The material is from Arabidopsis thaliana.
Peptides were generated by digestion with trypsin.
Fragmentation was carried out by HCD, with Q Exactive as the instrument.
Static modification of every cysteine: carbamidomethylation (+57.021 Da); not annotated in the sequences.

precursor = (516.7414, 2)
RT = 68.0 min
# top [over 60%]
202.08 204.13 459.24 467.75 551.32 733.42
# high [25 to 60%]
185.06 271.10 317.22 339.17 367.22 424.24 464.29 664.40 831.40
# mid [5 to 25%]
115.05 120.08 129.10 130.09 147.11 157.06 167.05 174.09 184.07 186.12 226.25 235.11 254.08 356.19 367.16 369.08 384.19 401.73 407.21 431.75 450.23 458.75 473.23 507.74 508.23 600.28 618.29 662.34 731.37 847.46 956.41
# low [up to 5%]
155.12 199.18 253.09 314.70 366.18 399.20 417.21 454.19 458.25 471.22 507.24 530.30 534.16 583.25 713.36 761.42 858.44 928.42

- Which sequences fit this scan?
  SNS(+79.97)LSFLGK (confidence 99%)

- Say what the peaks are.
  Imm-F	120.08
y1-H2O	129.10
y1-NH3	130.09
y1	147.11
a2	174.09
b2-H2O	184.07
b2-NH3	185.06
y2-H2O	186.12
b2	202.08
y2	204.13
int(SF)	235.11
b3-H3PO4	271.10
y3	317.22
y7-H3PO4 2+	367.22
b3	369.08
b4-H3PO4	384.19
y8-H3PO4 2+	424.24
y4	464.29
precursor-H3PO4 2+	467.75
b5-H3PO4	471.22
y8 2+	473.23
precursor-H2O 2+	507.74
precursor-NH3 2+	508.23
y5	551.32
b6-H3PO4	618.29
y6	664.40
b7-H3PO4	731.37
y7-H3PO4	733.42
y7	831.40
y8-H3PO4	847.46
y8-NH3	928.42

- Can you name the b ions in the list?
  b2 and b3.

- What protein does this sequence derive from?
  Ubiquitin carboxyl-terminal hydrolase 8 (UBP8, Q9C585), residues 261 to 269; number of other genes with the same peptide: 3.

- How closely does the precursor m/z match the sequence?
  theoretical_mz=516.7417; error=-0.6 ppm.

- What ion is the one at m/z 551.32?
  The peak at m/z 551.32 is assigned to y5, which represents the last 5 residues (SFLGK), charge 1+.